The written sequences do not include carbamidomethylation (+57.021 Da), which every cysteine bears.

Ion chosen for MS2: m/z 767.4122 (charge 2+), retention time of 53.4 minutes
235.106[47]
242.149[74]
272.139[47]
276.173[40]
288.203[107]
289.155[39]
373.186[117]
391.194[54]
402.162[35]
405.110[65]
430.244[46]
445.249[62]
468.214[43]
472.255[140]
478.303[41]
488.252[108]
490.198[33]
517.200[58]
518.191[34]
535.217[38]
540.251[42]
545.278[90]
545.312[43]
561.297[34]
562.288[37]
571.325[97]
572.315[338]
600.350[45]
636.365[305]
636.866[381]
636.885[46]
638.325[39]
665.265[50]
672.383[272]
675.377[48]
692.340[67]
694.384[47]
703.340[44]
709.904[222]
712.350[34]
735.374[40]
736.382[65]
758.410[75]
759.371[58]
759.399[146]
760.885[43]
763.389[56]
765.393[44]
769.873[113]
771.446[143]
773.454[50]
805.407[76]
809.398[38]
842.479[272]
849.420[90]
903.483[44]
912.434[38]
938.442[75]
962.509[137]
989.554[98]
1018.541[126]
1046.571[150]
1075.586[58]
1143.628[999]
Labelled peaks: [(445.25, "y4"), (672.38, "y6"), (771.45, "y7"), (842.48, "y8"), (989.55, "y9"), (1046.57, "y10"), (1143.63, "y11"), (572.32, "y11 2+"), (636.37, "y12 2+"), (709.90, "y13 2+"), (391.19, "b3"), (488.25, "b4"), (545.28, "b5"), (692.34, "b6"), (763.39, "b7"), (272.14, "y2-NH3"), (373.19, "b3-H2O"), (472.26, "b9-H2O 2+"), (235.11, "a2"), (758.41, "precursor-H2O 2+"), (276.17, "internal FK"), (430.24, "internal FKPG"), (571.33, "internal PGFAVV"), (636.87, "y12 2+ M+1")]
Plausible peptides:
1) DFKPGFAVVQVGNR (99%)
Theoretical neutral mass: 1532.8100 Da
Error: -0.1 ppm
Backbone bonds with an ion: 9 of 13
Observed mass: 1532.810 Da
Stretches of unproven order: V9-Q10, V11-R14

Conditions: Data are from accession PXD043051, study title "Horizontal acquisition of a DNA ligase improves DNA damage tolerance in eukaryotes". The origin of the sample is Adineta vaga. Sample conditions: material: whole animal soluble protein extract. The proteins had been digested by trypsin. Measured on timsTOF Pro.